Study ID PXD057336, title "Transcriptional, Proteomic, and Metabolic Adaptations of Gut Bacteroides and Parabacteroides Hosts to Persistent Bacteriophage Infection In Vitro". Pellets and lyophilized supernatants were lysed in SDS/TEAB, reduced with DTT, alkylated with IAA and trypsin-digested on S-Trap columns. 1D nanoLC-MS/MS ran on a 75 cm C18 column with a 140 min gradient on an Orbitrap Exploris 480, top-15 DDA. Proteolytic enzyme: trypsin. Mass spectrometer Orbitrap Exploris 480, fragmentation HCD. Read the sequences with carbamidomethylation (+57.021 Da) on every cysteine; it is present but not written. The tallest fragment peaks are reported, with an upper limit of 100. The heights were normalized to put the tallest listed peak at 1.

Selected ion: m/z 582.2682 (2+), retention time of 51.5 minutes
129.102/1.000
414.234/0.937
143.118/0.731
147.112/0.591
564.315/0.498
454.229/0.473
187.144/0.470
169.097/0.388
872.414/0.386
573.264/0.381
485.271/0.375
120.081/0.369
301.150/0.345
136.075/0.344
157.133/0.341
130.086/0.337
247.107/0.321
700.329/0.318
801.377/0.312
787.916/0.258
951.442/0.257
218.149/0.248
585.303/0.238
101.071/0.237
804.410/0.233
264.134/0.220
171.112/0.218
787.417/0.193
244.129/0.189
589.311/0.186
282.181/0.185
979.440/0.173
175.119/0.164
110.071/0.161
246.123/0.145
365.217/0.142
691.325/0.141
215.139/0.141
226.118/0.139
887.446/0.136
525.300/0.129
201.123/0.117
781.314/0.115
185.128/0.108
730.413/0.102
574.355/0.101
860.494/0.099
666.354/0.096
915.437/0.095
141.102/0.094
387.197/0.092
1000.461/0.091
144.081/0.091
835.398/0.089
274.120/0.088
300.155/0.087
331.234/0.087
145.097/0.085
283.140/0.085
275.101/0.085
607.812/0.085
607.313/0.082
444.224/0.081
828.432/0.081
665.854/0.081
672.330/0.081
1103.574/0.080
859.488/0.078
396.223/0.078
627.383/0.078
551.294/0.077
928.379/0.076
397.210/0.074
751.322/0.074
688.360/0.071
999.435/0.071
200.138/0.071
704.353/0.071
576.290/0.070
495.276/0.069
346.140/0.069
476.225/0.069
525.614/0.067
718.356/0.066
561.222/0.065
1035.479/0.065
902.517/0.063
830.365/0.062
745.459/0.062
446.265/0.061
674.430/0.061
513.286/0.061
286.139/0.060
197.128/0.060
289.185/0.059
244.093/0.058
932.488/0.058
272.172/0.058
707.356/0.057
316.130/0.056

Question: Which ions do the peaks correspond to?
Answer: [(147.112, "y1 +K"), (218.149, "y2 +A"), (365.217, "y3 +F"), (585.303, "y5 +GY"), (700.329, "y6 +D"), (801.377, "y7 +T"), (872.414, "y8 +A"), (1035.479, "y9 +Y"), (129.102, "y1-18"), (130.086, "y1-17"), (200.138, "y2-18"), (201.123, "y2-17"), (274.120, "b2-18"), (275.101, "b2-17"), (346.140, "b3-17"), (781.314, "b7-18"), (928.379, "b8-18"), (101.071, "a1"), (264.134, "a2"), (573.264, "p-18(2+)"), (120.081, "immonium F"), (136.075, "immonium Y")]

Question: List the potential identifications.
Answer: QYATDGYFAK (0.90)

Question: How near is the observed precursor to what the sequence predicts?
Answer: The expected m/z is 582.2720, making the error -6.6 ppm.